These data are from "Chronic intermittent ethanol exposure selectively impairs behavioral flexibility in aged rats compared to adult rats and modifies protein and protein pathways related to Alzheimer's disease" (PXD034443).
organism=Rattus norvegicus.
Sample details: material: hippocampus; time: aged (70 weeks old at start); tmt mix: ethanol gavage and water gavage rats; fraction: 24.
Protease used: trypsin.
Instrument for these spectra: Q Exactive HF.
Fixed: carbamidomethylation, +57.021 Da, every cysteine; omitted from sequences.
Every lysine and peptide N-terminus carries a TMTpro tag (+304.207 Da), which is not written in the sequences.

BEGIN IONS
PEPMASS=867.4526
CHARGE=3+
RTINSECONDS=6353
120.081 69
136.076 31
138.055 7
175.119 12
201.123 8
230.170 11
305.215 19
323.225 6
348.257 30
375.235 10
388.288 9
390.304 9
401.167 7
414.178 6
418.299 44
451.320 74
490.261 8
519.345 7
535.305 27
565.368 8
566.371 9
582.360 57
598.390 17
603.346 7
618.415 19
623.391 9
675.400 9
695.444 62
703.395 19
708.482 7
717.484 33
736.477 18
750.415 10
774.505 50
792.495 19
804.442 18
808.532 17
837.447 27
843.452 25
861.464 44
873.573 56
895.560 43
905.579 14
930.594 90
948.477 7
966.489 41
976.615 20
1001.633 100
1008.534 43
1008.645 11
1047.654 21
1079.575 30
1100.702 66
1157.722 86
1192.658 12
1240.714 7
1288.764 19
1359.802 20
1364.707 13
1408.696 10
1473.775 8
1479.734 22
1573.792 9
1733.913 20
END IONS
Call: TEPATGFIDGDLIESFLDISR
How sure: near certain, 99%
Other possibilities: none found
Elemental formula: C110[13C]7H183N25[15N]2O39
Monoisotopic mass: 2599.3342 Da
Error: +0.7 ppm
Bonds covered: 16 of 20
Species: Rattus norvegicus
Observed mass: 2599.336 Da
Marked peaks:
120.08 immonium F
175.12 y1
305.22 tag ion
375.24 y3
401.17 int. IDGD
490.26 y4
535.31 b2
603.35 y5
675.40 a4
703.40 b4
750.42 y6
804.44 b5
837.45 y7
843.45 b6-H2O
861.46 b6
948.48 y8-H2O
966.49 y8
1008.53 b7
1079.58 y9
1192.66 y10
1364.71 y12
1408.70 b11
1479.73 y13